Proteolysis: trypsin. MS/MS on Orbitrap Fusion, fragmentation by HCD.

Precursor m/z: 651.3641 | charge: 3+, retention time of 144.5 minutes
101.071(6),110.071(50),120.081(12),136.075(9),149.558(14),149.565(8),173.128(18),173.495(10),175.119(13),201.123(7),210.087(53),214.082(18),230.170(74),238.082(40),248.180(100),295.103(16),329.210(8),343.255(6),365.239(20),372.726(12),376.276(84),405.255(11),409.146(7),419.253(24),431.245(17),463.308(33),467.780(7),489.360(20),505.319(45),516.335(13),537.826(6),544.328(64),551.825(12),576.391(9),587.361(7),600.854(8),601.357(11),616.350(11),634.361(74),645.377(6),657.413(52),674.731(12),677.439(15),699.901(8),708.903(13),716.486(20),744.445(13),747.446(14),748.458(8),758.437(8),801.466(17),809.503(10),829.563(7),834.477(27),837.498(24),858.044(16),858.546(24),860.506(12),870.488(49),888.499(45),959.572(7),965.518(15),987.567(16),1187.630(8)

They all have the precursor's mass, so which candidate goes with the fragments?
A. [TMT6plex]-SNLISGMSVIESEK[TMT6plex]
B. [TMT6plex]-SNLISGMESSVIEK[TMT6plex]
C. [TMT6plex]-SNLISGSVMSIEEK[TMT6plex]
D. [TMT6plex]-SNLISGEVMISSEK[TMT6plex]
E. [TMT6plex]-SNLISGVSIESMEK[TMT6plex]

Choice C, [TMT6plex]-SNLISGSVMSIEEK[TMT6plex].

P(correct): 0.99
Fragment annotation: 173.128 is int(IS-CO) | 201.123 is int(IS) | 230.170 is intact tag | 376.276 is y1 | 431.245 is b2 | 505.319 is y2 | 516.335 is a3 | 544.328 is b3 | 616.350 is y3-H2O | 634.361 is y3 | 657.413 is b4 | 744.445 is b5 | 747.446 is y4 | 801.466 is b6 | 834.477 is y5 | 860.506 is a7 | 870.488 is b7-H2O | 888.499 is b7 | 959.572 is a8 | 965.518 is y6 | 987.567 is b8 | 1187.630 is b10-H2O